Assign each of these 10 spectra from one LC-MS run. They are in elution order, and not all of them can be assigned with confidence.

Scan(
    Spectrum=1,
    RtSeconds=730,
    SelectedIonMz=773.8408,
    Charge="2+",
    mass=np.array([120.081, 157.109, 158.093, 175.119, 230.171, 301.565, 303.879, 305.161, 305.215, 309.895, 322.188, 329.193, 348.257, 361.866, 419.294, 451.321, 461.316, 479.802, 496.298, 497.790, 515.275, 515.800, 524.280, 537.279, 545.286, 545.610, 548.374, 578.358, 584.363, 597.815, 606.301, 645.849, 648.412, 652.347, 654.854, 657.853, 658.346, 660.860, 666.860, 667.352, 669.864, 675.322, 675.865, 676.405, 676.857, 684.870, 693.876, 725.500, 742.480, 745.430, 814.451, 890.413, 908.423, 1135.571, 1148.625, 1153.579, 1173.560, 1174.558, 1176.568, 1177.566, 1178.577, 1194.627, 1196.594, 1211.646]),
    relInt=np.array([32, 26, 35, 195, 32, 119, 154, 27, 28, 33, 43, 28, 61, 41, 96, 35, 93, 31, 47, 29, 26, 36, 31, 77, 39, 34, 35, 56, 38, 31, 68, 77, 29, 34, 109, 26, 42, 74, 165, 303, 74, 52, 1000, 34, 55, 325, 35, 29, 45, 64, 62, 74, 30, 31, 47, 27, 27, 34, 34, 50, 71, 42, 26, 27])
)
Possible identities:
#1 (+304.21)-RSQS(+79.97)S(+79.97)SQFR 0.80
Peak assignments: 175.119 y1, 461.316 b1, 537.279 y4, 606.301 y5-H3PO4, 745.430 b4-H3PO4, 322.188 y2, 158.093 y1-NH3, 676.405 b3, 120.081 imm F, 648.412 a3, 305.215 cleaved tag, 305.161 y2-NH3, 157.109 y1-H2O

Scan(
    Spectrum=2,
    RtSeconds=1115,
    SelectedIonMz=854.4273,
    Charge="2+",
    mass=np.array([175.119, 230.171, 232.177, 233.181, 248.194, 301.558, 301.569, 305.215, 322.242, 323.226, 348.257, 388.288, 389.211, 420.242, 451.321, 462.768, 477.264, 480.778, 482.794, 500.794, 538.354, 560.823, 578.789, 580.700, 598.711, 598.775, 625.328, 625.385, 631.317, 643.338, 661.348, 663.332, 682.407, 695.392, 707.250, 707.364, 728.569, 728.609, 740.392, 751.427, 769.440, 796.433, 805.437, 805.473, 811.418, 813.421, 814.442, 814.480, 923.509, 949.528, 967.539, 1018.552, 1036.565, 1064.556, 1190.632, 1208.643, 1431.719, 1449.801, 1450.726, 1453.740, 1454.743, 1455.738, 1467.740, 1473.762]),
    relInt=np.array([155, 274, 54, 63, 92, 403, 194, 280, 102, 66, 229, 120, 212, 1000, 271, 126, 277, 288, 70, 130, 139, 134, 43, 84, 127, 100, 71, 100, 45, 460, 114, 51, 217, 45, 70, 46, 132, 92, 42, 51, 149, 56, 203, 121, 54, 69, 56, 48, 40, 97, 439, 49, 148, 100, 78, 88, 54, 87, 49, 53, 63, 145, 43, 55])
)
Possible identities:
#1 (+304.21)-DGPS(+79.97)PTSGSSK(+304.21) 0.98
Peak assignments: 420.242 b1, 643.338 b4-H3PO4, 967.539 y7, 305.215 cleaved tag, 477.264 b2, 451.321 y1, 682.407 y4, 805.437 prec-H3PO4 2+, 769.440 y5, 1036.565 y8-H3PO4, 538.354 y2, 625.385 y3, 949.528 y7-H2O, 1190.632 y10-H3PO4, 751.427 y5-H2O, 740.392 b5-H3PO4

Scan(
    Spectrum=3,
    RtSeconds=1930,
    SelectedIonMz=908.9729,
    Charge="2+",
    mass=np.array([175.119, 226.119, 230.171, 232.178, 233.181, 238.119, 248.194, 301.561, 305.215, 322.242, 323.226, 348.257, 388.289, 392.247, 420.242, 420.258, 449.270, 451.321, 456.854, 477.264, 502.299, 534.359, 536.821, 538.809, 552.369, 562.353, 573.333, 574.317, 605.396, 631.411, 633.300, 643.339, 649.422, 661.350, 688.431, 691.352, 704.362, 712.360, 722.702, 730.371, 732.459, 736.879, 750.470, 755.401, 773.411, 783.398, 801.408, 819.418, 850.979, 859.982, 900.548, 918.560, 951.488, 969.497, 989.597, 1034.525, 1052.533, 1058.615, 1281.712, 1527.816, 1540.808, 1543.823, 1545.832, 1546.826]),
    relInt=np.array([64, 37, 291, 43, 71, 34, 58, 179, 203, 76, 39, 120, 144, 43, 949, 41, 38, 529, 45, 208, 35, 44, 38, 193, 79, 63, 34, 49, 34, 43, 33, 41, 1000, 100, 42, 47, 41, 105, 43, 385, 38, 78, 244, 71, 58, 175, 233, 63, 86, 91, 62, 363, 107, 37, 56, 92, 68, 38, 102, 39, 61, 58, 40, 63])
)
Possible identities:
#1 (+304.21)-DGPSS(+79.97)APATPTK(+304.21) 0.98
Peak assignments: 649.422 y3, 420.242 b1, 451.321 y1, 730.371 b5-H3PO4, 918.560 y6, 750.470 y4, 801.408 b6-H3PO4, 477.264 b2, 305.215 cleaved tag, 661.350 b4, 859.982 prec-H3PO4 2+, 552.369 y2, 900.548 y6-H2O, 989.597 y7, 574.317 b3, 534.359 y2-H2O, 631.411 y3-H2O, 392.247 a1, 643.339 b4-H2O, 449.270 a2, 732.459 y4-H2O, 1058.615 y8-H3PO4, 969.497 b8-H3PO4, 573.333 y9-H3PO4 2+

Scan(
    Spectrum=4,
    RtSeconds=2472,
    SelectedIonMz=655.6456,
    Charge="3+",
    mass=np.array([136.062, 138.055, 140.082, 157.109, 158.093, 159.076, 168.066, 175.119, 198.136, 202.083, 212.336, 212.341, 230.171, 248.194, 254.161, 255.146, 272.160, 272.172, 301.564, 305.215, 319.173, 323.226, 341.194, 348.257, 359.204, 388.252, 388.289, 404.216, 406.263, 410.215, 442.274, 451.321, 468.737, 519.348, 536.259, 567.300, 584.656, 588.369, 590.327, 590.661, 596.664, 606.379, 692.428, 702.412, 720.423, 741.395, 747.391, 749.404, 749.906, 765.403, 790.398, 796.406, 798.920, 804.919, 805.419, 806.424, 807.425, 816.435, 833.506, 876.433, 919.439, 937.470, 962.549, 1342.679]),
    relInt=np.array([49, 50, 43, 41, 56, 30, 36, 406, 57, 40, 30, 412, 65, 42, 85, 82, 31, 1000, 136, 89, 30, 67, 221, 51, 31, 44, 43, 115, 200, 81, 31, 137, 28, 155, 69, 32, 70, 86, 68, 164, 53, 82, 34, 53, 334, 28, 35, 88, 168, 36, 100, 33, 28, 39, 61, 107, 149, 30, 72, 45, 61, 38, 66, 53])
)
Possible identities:
#1 (+304.21)-TISNLEGS(+79.97)PS(+79.97)RSPR 0.50
#2 (+304.21)-TISNLEGS(+79.97)PSRS(+79.97)PR 0.35
#3 (+304.21)-TISNLEGSPS(+79.97)RS(+79.97)PR 0.15
The site of the modification is ambiguous.
Peak assignments (best match): 272.172 y2, 175.119 y1, 720.423 b4, 341.194 y3-H2O, 406.263 b1, 519.348 b2, 305.215 cleaved tag, 588.369 b3-H2O, 254.161 y2-H2O, 255.146 y2-NH3, 606.379 b3, 833.506 b5, 962.549 b6, 158.093 y1-NH3, 702.412 b4-H2O, 157.109 y1-H2O, 202.083 internal SN, 692.428 a4, 359.204 y3

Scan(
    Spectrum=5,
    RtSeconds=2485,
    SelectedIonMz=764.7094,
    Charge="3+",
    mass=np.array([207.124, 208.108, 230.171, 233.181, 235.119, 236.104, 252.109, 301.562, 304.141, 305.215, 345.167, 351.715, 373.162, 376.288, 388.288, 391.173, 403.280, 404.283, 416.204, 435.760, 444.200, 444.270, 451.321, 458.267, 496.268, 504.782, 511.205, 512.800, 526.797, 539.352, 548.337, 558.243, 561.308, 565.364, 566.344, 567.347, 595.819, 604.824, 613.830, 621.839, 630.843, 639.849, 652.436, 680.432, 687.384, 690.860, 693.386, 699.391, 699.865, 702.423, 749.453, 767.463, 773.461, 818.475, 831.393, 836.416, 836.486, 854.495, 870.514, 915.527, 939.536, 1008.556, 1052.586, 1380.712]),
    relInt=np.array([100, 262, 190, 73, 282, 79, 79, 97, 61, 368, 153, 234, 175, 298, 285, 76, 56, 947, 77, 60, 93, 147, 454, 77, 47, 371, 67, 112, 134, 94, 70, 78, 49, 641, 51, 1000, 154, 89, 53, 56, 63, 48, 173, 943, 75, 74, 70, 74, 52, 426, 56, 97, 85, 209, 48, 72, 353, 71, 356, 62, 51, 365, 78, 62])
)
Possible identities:
#1 (+304.21)-VYISS(+79.97)PHSS(+79.97)PAHNK(+304.21) 0.70
#2 (+304.21)-VYISSPHS(+79.97)S(+79.97)PAHNK(+304.21) 0.25
#3 (+304.21)-VYISS(+79.97)PHS(+79.97)SPAHNK(+304.21) 0.05
The site of the modification is ambiguous.
Peak assignments (best match): 567.347 b2, 404.283 b1, 680.432 b3, 565.364 y2, 451.321 y1, 702.423 y3, 305.215 cleaved tag, 870.514 y5, 836.486 b5-H3PO4, 376.288 a1, 235.119 internal PH, 351.715 y3 2+, 652.436 a3, 207.124 internal PH-CO, 767.463 b4, 539.352 a2, 773.461 y4, 252.109 internal HN, 548.337 y2-NH3, 630.843 y9-H3PO4 2+, 435.760 y5 2+, 749.453 b4-H2O, 939.536 y6-H3PO4

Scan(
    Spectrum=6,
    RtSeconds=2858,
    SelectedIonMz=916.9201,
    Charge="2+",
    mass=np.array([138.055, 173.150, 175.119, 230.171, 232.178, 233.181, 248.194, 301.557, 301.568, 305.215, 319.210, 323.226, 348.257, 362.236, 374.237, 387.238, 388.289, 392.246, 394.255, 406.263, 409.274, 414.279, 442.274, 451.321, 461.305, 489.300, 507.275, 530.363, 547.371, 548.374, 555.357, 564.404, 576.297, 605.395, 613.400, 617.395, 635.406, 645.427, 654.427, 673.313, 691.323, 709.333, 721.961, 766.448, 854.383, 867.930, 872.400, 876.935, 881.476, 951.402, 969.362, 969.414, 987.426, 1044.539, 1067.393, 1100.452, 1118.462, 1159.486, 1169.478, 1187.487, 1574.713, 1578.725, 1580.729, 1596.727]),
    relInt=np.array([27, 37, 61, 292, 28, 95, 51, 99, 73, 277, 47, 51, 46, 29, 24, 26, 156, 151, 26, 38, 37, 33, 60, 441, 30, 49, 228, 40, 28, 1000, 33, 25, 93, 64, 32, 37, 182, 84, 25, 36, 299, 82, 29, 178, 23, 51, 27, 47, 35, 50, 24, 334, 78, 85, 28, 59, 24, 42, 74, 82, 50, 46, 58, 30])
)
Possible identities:
#1 (+304.21)-SDS(+79.97)DYDMSPK(+304.21) 0.99
Peak assignments: 548.374 y2, 451.321 y1, 969.414 b6-H3PO4, 691.323 b4-H3PO4, 305.215 cleaved tag, 507.275 b2, 635.406 y3, 766.448 y4, 392.246 b1, 576.297 b3-H3PO4, 1044.539 y6, 1187.487 b8-H3PO4, 1100.452 b7-H3PO4, 867.930 prec-H3PO4 2+, 530.363 y2-H2O, 617.395 y3-H2O, 881.476 y5, 1067.393 b6, 854.383 b5-H3PO4

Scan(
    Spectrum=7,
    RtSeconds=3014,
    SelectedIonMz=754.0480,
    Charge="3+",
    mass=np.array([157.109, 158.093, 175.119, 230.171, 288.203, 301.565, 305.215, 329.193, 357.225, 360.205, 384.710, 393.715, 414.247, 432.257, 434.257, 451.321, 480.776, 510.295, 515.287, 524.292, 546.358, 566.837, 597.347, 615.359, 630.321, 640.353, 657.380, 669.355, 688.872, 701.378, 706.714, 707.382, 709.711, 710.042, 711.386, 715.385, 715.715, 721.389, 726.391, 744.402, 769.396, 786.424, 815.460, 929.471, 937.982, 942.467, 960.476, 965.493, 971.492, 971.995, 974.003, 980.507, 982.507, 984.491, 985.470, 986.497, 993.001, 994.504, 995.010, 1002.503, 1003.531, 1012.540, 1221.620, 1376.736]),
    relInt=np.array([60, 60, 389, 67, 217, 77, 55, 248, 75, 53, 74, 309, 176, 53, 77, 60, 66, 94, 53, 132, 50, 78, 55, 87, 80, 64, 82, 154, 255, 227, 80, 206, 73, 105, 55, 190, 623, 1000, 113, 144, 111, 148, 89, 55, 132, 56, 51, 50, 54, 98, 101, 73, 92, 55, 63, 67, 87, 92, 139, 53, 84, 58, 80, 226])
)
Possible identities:
#1 (+304.21)-EREIQSITDESRGS(+79.97)IR 0.75
#2 (+304.21)-EREIQSITDES(+79.97)RGSIR 0.25
The site of the modification is ambiguous.
Peak assignments (best match): 721.389 prec-H3PO4 3+, 175.119 y1, 393.715 y7-H3PO4 2+, 688.872 b9 2+, 329.193 y6-H3PO4 2+, 1376.736 b9, 288.203 y2, 414.247 y4-H3PO4, 786.424 y7-H3PO4, 937.982 b14-H3PO4 2+, 524.292 b6 2+, 815.460 b4-NH3, 657.380 y6-H3PO4, 434.257 b1, 357.225 y3-H3PO4, 480.776 b5 2+, 157.109 y1-H2O, 158.093 y1-NH3, 305.215 cleaved tag, 515.287 b6-H2O 2+, 360.205 b3 2+, 1002.503 y9-H3PO4

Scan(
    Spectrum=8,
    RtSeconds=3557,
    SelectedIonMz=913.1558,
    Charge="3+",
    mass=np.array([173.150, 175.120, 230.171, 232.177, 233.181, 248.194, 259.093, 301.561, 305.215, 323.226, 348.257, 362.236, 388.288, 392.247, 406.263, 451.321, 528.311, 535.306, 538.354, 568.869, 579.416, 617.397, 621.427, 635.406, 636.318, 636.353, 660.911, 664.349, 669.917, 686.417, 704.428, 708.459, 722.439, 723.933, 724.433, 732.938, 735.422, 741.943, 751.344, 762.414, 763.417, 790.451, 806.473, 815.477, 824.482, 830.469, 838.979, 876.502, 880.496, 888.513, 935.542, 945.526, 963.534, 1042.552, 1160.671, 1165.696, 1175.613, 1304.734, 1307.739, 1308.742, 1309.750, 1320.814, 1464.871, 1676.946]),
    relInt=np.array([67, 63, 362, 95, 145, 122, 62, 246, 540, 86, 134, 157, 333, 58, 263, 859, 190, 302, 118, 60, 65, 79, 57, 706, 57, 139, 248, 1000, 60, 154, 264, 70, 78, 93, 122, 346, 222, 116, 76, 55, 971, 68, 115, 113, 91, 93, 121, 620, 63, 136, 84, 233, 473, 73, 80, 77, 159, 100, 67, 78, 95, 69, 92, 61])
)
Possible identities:
#1 (+304.21)-TEEVLSPDGSPSK(+304.21)S(+79.97)PSK(+304.21) 0.85
#2 (+304.21)-TEEVLSPDGS(+79.97)PSK(+304.21)SPSK(+304.21) 0.10
#3 (+304.21)-TEEVLSPDGSPS(+79.97)K(+304.21)SPSK(+304.21) 0.05
The site of the modification is ambiguous.
Peak assignments (best match): 664.349 b3, 763.417 b4, 451.321 y1, 635.406 y3, 876.502 b5, 305.215 cleaved tag, 963.534 b6, 732.938 y9-H3PO4 2+, 535.306 b2, 704.428 y4-H3PO4, 406.263 b1, 660.911 y7-H3PO4 2+, 945.526 b6-H2O, 735.422 a4, 1175.613 b8, 636.353 a3, 838.979 y11-H3PO4 2+, 538.354 y2, 1464.871 y9-H3PO4, 935.542 a6, 617.397 y3-H2O, 1320.814 y7-H3PO4, 790.451 y10-H3PO4 2+, 880.496 prec-H3PO4 3+, 259.093 internal EE, 1676.946 y11-H3PO4, 568.869 y5-H3PO4 2+

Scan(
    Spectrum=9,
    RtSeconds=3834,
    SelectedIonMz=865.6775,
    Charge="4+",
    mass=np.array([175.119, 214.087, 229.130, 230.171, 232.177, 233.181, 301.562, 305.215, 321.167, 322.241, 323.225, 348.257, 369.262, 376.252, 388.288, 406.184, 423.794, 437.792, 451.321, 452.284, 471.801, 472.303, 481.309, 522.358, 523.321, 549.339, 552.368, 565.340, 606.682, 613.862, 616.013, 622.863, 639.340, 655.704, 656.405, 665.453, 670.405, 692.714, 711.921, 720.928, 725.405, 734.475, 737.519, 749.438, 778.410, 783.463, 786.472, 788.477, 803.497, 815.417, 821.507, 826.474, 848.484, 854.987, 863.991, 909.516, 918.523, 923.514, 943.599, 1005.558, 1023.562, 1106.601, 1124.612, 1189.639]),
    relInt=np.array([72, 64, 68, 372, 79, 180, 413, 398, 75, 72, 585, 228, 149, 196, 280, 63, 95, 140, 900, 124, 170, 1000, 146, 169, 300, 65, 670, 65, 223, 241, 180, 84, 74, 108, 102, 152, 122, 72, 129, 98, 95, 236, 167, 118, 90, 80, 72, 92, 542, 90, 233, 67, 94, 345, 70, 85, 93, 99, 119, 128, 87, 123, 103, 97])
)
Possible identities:
#1 (+304.21)-K(+304.21)HS(+79.97)PGEITGPGGHFM(+15.99)TSDSS(+79.97)LTK(+304.21) 0.90
#2 (+304.21)-K(+304.21)HS(+79.97)PGEITGPGGHFM(+15.99)TSDS(+79.97)SLTK(+304.21) 0.05
The site of the modification is ambiguous.
Peak assignments (best match): 472.303 b3-H3PO4 2+, 451.321 y1, 552.368 y2, 305.215 cleaved tag, 854.987 b12-H3PO4 2+, 613.862 b6-H3PO4 2+, 734.475 y4-H3PO4, 821.507 y5-H3PO4, 737.519 b1, 665.453 y3, 369.262 b1 2+, 437.792 b2 2+, 670.405 b7-H3PO4 2+, 943.599 b3-H3PO4, 749.438 b9-H3PO4 2+, 1124.612 y8-H3PO4, 923.514 b13-H3PO4 2+, 720.928 b8-H3PO4 2+, 815.417 y4-NH3, 1023.562 b3-H2O, 826.474 b11-H3PO4 2+, 549.339 b5-H3PO4 2+

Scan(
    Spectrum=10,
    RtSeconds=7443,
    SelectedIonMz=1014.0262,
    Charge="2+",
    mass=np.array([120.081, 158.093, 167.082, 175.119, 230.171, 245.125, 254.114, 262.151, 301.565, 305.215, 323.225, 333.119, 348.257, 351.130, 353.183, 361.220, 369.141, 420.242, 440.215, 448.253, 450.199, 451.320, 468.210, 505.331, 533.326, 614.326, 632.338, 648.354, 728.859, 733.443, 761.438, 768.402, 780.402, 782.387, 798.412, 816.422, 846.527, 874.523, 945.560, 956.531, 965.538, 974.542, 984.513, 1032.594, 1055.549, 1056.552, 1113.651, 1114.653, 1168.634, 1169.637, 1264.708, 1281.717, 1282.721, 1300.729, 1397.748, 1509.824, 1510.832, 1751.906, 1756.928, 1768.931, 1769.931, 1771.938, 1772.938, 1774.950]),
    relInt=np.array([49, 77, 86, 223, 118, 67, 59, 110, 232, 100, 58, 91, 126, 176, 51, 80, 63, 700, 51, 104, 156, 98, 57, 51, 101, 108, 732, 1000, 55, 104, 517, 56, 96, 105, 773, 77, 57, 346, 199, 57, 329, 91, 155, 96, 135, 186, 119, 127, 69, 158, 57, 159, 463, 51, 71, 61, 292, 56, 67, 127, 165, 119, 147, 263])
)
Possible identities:
#1 (+304.21)-DLDLLASVPS(+79.97)PSSVSR 0.98
Peak assignments: 648.354 b3, 798.412 y8-H3PO4, 632.338 y6, 420.242 b1, 761.438 b4, 874.523 b5, 175.119 y1, 945.560 b6, 1281.717 y13-H3PO4, 984.513 y10-H3PO4, 1055.549 y11-H3PO4, 1114.653 b8-H2O 13C, 1113.651 b8-H2O, 262.151 y2, 614.326 y6-H2O, 733.443 a4, 448.253 y4, 533.326 b2, 305.215 cleaved tag, 1032.594 b7, 361.220 y3, 158.093 y1-NH3, 1168.634 y12-H3PO4, 245.125 y2-NH3, 1509.824 y15-H3PO4, 846.527 a5, 505.331 a2

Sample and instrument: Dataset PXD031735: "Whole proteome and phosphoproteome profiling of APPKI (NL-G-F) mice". The sample was obtained from Mus musculus. Brain proteome and phosphoproteome of APP knock-in (NL-G-F) mice were profiled with TMT labelling and compared with wild type controls to understand molecular changes in amyloid pathology. Conditions of this sample: material: brain. Protease: trypsin. MS2 spectra: HCD, acquired on Q Exactive HF.